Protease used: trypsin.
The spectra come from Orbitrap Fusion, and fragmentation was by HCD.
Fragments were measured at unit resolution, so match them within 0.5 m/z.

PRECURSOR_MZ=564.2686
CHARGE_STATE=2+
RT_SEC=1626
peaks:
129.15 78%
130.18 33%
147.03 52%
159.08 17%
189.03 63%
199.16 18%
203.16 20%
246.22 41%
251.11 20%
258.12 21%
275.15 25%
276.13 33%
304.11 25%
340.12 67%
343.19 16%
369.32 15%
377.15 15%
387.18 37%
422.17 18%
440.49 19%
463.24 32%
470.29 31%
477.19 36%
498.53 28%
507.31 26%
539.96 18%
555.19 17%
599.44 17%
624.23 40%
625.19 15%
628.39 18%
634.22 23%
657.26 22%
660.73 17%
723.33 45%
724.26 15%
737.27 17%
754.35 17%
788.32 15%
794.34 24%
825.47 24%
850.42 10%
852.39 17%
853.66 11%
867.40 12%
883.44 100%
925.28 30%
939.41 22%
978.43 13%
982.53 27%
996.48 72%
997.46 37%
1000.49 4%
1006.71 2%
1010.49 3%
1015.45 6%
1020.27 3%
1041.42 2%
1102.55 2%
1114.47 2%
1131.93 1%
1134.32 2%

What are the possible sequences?
MGSEVFHHLA
Confidence in the match: 99%

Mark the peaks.
b2+ 189.03; y2+ 203.16; b3-H2O+ 258.12; b3+ 276.13; y3+ 340.12; a4+ 377.15; b8++ 463.24; y8++ 470.29; y4+ 477.19; p-H2O++ 555.19; y5+ 624.23; y5+ 13C 625.19; y6+ 723.33; y6+ 13C 724.26; b7+ 788.32; y7+ 852.39; b8+ 925.28; y8+ 939.41; y9-H2O+ 978.43; y9+ 996.48; y9+ 13C 997.46; a9+ 1010.49; b9-H2O+ 1020.27

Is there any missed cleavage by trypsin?
None present.

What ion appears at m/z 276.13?
Assignment for m/z 276.13: b3+, i.e. the first 3 residues (MGS), charge 1+.